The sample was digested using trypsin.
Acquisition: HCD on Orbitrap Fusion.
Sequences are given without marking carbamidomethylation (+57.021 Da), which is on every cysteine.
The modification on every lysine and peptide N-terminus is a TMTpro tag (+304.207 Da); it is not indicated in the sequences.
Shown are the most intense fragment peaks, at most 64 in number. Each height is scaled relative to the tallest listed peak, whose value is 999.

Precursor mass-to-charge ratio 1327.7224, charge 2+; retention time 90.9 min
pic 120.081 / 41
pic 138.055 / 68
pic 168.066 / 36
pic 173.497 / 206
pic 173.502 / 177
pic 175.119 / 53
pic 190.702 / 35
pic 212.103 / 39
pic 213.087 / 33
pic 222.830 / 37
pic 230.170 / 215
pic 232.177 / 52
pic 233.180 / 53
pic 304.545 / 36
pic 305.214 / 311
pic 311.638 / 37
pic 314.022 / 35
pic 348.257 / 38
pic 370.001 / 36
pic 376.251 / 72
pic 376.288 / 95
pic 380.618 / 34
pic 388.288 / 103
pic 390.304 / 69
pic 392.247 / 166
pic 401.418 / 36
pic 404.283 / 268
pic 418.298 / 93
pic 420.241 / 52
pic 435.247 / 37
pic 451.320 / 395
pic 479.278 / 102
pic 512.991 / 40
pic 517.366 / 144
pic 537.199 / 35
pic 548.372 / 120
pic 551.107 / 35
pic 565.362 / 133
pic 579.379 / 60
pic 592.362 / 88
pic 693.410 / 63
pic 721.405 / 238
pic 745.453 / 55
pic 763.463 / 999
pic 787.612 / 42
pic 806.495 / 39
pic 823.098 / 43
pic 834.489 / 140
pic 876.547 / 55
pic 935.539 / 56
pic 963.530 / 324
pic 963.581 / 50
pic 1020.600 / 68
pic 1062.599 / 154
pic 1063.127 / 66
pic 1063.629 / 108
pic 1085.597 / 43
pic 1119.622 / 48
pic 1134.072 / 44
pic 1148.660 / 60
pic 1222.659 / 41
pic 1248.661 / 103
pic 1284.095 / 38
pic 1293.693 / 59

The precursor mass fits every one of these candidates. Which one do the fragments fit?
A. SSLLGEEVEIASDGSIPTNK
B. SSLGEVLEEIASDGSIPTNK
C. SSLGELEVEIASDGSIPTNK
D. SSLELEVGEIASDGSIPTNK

The answer is D. b and y ion matches: 13 for A, 13 for B, 13 for C and 17 for D.

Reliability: 99%
Annotated peaks: [(763.463, "y4"), (451.320, "y1"), (963.530, "b6"), (305.214, "whole tag"), (721.405, "b4"), (392.247, "b1"), (1062.599, "b7"), (834.489, "b5"), (565.362, "y2"), (1248.661, "b9"), (479.278, "b2"), (592.362, "b3"), (1020.600, "y7"), (693.410, "a4"), (1293.693, "y10"), (935.539, "a6"), (745.453, "y4-H2O"), (876.547, "y5"), (963.581, "y6"), (1119.622, "b8"), (1222.659, "y9"), (806.495, "a5")]